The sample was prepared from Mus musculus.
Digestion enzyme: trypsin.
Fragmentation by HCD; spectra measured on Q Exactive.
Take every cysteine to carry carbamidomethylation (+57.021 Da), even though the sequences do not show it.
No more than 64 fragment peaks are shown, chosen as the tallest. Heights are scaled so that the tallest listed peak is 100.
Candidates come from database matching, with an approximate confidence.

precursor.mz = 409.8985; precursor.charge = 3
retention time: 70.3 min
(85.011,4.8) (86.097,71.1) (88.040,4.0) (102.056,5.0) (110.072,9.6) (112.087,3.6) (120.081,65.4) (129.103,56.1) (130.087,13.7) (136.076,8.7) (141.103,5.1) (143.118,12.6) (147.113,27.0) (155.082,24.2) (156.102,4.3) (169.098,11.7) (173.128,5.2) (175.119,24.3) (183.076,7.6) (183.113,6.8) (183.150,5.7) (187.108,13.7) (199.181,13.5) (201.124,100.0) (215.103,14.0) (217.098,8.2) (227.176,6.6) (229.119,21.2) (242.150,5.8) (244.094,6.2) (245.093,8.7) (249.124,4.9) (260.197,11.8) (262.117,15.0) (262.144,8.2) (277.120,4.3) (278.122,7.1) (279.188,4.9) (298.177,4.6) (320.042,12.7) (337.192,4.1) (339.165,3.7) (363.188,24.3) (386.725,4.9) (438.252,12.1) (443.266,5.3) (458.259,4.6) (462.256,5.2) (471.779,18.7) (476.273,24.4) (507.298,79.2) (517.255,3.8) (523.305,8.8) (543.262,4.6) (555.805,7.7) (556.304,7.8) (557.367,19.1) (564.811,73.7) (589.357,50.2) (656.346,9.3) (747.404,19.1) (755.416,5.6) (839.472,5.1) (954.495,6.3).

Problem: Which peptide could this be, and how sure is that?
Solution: VDAGLVLNRDR (prob. 99%)

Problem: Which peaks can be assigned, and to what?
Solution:
175.119 y1
337.192 y5^2
386.725 y6^2
443.266 y7^2
471.779 y8^2
507.298 y9^2
564.811 y10^2
215.103 b2
543.262 y4-17
656.346 y5-17
755.416 y6-17
555.805 y10-18^2
556.304 y10-17^2
187.108 a2
242.150 int AGL
244.094 int DAG
86.097 imm(L/I)
88.040 imm(D)
112.087 imm(R-17)

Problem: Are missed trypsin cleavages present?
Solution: 1 found, after R9.